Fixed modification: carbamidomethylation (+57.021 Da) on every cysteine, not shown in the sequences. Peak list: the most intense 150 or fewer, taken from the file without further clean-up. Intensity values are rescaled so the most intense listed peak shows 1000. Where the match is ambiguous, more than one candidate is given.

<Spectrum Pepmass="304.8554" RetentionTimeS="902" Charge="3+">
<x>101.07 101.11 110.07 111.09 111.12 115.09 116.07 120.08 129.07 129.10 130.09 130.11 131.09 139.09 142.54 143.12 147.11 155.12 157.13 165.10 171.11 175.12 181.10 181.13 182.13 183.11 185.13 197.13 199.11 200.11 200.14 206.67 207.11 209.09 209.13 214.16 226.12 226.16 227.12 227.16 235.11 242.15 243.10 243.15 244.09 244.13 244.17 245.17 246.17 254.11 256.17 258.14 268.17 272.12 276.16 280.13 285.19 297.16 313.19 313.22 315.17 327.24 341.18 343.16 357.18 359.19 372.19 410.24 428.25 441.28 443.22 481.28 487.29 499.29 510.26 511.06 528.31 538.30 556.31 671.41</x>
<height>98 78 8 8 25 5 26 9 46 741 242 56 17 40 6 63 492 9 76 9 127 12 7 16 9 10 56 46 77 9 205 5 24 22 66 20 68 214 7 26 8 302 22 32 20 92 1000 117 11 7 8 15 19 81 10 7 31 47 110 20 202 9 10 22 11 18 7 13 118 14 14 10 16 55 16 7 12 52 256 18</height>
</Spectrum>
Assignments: 147.11 [y1 +K] | 244.17 [y2 +P] | 359.19 [y3 +D] | 487.29 [y4 +K] | 671.41 [y6 +IA] | 171.11 [b2 +LG] | 242.15 [b3 +A] | 129.10 [y1-H2O] | 130.09 [y1-NH3] | 226.16 [y2-H2O] | 341.18 [y3-H2O] | 143.12 [a2] | 214.16 [a3] | 101.07 [int GA-CO] | 129.07 [int GA] | 157.13 [int AI-CO] | 185.13 [int AI] | 200.14 [int AK] | 244.13 [int KD] | 256.17 [int AIA] | 313.19 [int GAIA] | 313.22 [int IAK] | 315.17 [int AKD] | 428.25 [int IAKD] | 101.11 [immonium K] | 130.11 [y1-H2O isotope] | 131.09 [y1-NH3 isotope] | 227.16 [y2-H2O isotope] | 243.15 [b3 isotope] | 245.17 [y2 isotope] | 246.17 [y2 2nd isotope]
Top candidate: LGAIAKDPK
How sure: 0.99
Theoretical neutral mass: 911.5440 Da
Matched intensity: 78%
Bonds covered: 6 of 8
Protein match: Collagen alpha-2(VI) chain (COL6A2, A0A9L0T114)
Position in protein: 640-648
Order not fixed by the main ion series: L1-G2, I4-A5

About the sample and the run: Sample origin: Equus caballus. Sample conditions: material: superficial digital flexor tendon interfascicular matrix; time: 1-2 years. The proteins underwent trypsin digestion. For these measurements the instrument was Q Exactive.